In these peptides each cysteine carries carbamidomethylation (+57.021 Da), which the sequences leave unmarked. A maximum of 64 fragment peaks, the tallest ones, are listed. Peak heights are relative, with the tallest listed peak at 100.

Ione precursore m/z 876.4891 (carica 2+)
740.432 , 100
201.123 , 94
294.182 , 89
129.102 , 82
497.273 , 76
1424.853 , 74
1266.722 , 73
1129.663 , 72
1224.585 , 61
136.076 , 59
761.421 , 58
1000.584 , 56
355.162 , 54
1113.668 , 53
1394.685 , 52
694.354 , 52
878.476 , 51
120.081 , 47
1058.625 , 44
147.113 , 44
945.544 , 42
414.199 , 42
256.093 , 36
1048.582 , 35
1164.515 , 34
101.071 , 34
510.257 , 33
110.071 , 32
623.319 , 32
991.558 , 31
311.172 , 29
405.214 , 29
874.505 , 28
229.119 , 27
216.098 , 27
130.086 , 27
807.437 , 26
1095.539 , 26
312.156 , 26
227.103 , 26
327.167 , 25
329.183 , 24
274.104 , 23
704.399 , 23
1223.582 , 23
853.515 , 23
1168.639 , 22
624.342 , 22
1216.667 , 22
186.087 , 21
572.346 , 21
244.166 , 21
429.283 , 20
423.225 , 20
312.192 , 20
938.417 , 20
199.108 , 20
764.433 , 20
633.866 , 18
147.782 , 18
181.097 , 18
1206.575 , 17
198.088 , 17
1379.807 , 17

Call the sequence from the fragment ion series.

The precursor ion at m/z 876.4891 carries charge 2+, so its neutral mass is 1750.964 Da.

With water plus a proton (19.018) as the starting point, the y ladder from the C-terminus reads:
y1 147.113: +128.095 = K
y2 294.182: +147.069 = F
y3 423.225: +129.043 = E
y 704.399: +281.174 = residues left unassigned
y 761.421: +57.022 = G
y 874.505: +113.084 = L/I
y 945.544: +71.039 = A
y 1058.625: +113.081 = L/I
y 1129.663: +71.038 = A
y 1266.722: +137.059 = H
y 1379.807: +113.085 = L/I
Between the last y ion and the whole peptide (MH+): 372.16 = possibly W + W

b ladder, starting at 1.007 for a proton, read from the N-terminus:
b 274.104: +273.097 = maybe C(+57.02) + L/I, or S + W; order not shown
b 623.319: +349.215 = residues left unassigned
b 694.354: +71.035 = A
b 807.437: +113.083 = L/I
b 878.476: +71.039 = A
b 991.558: +113.082 = L/I
b 1048.582: +57.024 = G
b 1216.667: +168.085 = maybe A + P; order not shown

Between the cleavages of b 274.104 and y 1379.807, by the precursor mass: 99.07 = V
Between the cleavages of b 1216.667 and y 423.225, by the precursor mass: 113.09 = L/I

From these steps alone: [gap 273.097]VLHALALG[gap 168.085]LEFK. L = Leu or Ile.

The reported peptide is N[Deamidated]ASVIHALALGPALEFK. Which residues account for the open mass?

N[Deamidated]AS accounts for the 273.097 gap (calc. 273.096).
PA accounts for the 168.085 gap (calc. 168.090).
Its calculated mass is 1750.962 Da, and the precursor gives 1750.964.

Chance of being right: 99%
Marked peaks: y1+ (147.113), y2+ (294.182), y3+ (423.225), y6+ (704.399), y7+ (761.421), y8+ (874.505), y9+ (945.544), y10+ (1058.625), y11+ (1129.663), y12+ (1266.722), y12++ (633.866), y13+ (1379.807), b3+ (274.104), b6+ (623.319), b7+ (694.354), b8+ (807.437), b9+ (878.476), b10+ (991.558), b11+ (1048.582), b13+ (1216.667), y1-H2O+ (129.102), y1-NH3+ (130.086), y3-H2O+ (405.214), b3-H2O+ (256.093), b4-H2O+ (355.162), immonium H (110.071), immonium F (120.081)